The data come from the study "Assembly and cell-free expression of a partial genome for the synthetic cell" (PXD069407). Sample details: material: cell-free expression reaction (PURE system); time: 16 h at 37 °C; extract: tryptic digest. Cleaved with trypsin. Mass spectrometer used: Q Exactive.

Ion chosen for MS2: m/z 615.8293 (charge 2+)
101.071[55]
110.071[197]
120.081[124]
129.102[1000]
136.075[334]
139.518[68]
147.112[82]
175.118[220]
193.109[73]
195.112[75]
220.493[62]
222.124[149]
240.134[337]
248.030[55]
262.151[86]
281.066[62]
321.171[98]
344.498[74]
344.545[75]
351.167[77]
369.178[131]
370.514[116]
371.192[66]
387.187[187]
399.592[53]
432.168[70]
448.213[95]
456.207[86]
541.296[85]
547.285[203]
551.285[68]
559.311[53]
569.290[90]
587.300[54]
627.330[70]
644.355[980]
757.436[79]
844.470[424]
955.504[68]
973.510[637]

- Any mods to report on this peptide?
  None to report.

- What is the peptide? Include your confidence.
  {"EKESLPQMLR": "99%"}

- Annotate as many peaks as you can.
  175.12 [y1+], 644.36 [y5+], 757.44 [y6+], 844.47 [y7+], 973.51 [y8+], 387.19 [b3+], 587.30 [b5+], 627.33 [y5-NH3+], 955.50 [y8-H2O+], 240.13 [b2-H2O+], 369.18 [b3-H2O+], 456.21 [b4-H2O+], 569.29 [b5-H2O+], 101.07 [Imm-Q]